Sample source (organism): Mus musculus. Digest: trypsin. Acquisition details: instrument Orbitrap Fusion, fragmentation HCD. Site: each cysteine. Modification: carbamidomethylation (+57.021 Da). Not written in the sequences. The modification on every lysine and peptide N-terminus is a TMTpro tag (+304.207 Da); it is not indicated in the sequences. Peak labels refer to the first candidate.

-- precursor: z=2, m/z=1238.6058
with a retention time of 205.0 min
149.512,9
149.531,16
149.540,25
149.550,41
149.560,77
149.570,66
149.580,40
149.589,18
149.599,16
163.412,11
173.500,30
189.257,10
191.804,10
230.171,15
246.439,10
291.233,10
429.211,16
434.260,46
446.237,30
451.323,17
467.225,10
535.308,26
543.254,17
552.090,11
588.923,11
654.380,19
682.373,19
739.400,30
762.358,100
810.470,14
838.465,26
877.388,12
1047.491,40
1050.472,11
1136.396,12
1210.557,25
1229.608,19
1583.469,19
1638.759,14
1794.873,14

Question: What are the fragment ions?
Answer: 446.237 -> y4, 762.358 -> y7 +AMN, 877.388 -> y8 +D, 1047.491 -> y10 +GI, 1210.557 -> y11 +Y, 1638.759 -> y15, 434.260 -> b1 +E, 535.308 -> b2 +T, 682.373 -> b3 +F, 739.400 -> b4 +G, 838.465 -> b5 +V, 429.211 -> y4-NH3, 543.254 -> y5-NH3, 654.380 -> a3, 810.470 -> a5, 1229.608 -> prec-H2O^2

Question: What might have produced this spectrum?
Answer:
1) ETFGVNNTVYGIDAMNPSSR (very high)